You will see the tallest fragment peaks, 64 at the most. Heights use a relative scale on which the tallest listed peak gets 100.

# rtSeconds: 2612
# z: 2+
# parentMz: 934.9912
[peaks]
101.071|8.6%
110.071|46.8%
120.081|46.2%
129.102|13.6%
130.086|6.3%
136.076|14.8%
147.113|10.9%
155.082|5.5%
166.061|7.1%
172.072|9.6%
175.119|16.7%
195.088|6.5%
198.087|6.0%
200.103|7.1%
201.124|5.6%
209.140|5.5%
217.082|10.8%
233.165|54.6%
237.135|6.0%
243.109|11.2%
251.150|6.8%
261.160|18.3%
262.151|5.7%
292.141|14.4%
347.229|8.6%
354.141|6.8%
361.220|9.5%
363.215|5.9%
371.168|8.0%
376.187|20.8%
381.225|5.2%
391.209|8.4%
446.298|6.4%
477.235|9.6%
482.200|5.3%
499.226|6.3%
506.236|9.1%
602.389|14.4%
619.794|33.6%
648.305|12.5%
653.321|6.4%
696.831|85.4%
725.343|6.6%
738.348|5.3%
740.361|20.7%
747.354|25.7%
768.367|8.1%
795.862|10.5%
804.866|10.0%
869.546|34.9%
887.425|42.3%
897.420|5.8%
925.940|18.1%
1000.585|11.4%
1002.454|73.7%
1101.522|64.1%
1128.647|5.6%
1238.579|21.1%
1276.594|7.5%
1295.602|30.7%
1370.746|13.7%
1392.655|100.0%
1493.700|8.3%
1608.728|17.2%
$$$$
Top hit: [+43.0058]-QAQQGGQQMPAVGVVTVK
How sure: low, 40%
Observed mass: 1867.968 Da
Ion assignments:
| m/z | ion |
|---|---|
| 101.071 | Imm-Q |
| 129.102 | y1-18 |
| 130.086 | y1-17 |
| 147.113 | y1 |
| 172.072 | b1 |
| 243.109 | b2 |
| 347.229 | y3 |
| 354.141 | b3-17 |
| 371.168 | b3 |
| 446.298 | y4 |
| 482.200 | b4-17 |
| 499.226 | b4 |
| 602.389 | y6 |
| 869.546 | y9 |
| 1000.585 | y10 |
| 1128.647 | y11 |
| 1370.746 | y14 |

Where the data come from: Enzymatic digestion was performed using trypsin. MS2 fragmentation method: HCD.